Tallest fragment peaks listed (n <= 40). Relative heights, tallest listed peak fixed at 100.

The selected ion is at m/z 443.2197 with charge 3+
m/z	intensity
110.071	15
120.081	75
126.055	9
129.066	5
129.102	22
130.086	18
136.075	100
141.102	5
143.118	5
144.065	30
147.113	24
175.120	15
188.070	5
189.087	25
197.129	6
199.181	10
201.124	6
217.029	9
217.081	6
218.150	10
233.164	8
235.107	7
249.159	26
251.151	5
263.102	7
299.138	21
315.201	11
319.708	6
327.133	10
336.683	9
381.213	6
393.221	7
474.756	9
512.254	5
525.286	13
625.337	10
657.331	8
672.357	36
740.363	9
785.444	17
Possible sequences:
1. DTYYIFNHVR (near certain)
Mods: none
Chemical formula: C62H86N16O17
Theoretical neutral mass: 1326.6357 Da
Precursor error: +1.2 ppm
Share of listed intensity explained: 57%
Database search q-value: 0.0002
Fragment ions:
mz,ion
175.120,y(1)
525.286,y(4)
672.357,y(5)
336.683,y(5)^2
785.444,y(6)
393.221,y(6)^2
474.756,y(7)^2
217.081,b(2)
189.087,a(2)
299.138,int(YY-CO)
327.133,int(YY)
110.071,immonium H
120.081,immonium F
136.075,immonium Y

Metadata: Enzyme: trypsin. Mass spectrometer: Q Exactive HF-X. Fragmentation method: HCD.